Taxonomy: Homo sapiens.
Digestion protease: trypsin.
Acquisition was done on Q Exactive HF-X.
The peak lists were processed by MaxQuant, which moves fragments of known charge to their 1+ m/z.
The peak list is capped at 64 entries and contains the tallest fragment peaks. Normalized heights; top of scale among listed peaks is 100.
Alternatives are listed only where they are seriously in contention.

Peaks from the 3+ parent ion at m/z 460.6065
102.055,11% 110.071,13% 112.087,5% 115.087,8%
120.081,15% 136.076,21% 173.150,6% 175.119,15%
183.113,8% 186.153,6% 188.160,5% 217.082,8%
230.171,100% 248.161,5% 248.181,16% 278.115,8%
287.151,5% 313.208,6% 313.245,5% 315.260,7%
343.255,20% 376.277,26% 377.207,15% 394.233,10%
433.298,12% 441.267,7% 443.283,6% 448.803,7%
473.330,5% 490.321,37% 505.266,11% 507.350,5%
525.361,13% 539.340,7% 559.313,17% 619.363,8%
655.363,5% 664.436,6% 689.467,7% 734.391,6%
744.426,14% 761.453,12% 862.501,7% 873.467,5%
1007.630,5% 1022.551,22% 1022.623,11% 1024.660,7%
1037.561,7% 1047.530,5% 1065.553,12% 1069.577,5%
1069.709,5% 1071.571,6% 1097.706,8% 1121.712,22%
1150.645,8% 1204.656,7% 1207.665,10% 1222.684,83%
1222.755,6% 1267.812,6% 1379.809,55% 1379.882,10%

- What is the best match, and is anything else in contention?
  [TMT6plex]-IFRDEGGK[TMT6plex] - 99%

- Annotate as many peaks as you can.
  102.055: imm. E
112.087: imm. R-NH3
120.081: imm. F
230.171: whole tag
315.260: a1
343.255: b1
376.277: y1
433.298: y2
490.321: b2
619.363: y4
734.391: y5
744.426: b4-NH3
761.453: b4
873.467: b5-NH3
1037.561: y7
1379.809: parent